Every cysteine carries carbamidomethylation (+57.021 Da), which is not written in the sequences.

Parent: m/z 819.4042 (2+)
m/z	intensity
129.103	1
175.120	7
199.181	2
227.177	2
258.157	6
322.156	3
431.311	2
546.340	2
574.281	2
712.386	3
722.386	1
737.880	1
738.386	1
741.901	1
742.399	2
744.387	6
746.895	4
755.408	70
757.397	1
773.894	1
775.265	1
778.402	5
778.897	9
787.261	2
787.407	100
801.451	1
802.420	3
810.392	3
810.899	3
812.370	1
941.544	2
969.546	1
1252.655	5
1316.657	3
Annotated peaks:
175.120 → y1
199.181 → a2
227.177 → b2
258.157 → y2-CH4SO
322.156 → y2
787.407 → precursor-CH4SO(2+)
810.899 → precursor-NH3(2+)
941.544 → a8
969.546 → b8
1252.655 → b11-CH4SO
1316.657 → b11
What it could be:
1. LLAEKEREM[+15.9949]AEM[+15.9949]R, probable, 90%
Modifications: oxidation on M9 and oxidation on M12; Mass error: +1.6 ppm; Share of listed intensity explained: 52%; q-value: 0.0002; Taxon: Homo sapiens; Observed mass: 1636.794 Da

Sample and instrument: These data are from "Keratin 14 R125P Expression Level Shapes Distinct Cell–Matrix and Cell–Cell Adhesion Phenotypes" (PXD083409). The material is from Homo sapiens. The sample: material: integrin adhesion complexes from keratinocytes; time: 72 h culture; extract: DTBP-crosslinked integrin adhesion complex isolation, in-gel trypsin digestion. Enzymatic digestion was performed using trypsin. Recorded on Q Exactive HF.